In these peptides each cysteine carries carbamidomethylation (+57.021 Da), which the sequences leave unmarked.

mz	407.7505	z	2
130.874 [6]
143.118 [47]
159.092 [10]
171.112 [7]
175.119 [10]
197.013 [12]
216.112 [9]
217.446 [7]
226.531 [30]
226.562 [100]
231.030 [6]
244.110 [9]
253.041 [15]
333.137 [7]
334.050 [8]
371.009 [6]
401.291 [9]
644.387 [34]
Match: GLGWILR
Reliability: medium
Peak labels: 143.118 a2, 644.387 y5, 159.092 immonium W, 175.119 y1, 401.291 y3, 171.112 b2

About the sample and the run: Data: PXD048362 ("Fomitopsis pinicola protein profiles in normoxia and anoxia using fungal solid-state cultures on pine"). The specimen is from Fomitopsis pinicola. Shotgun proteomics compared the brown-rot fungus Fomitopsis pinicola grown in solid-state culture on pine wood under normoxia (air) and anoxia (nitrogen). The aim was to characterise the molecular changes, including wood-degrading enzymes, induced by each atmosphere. Proteins were proteolysed with trypsin. What were the spectra measured on? Orbitrap Exploris 480.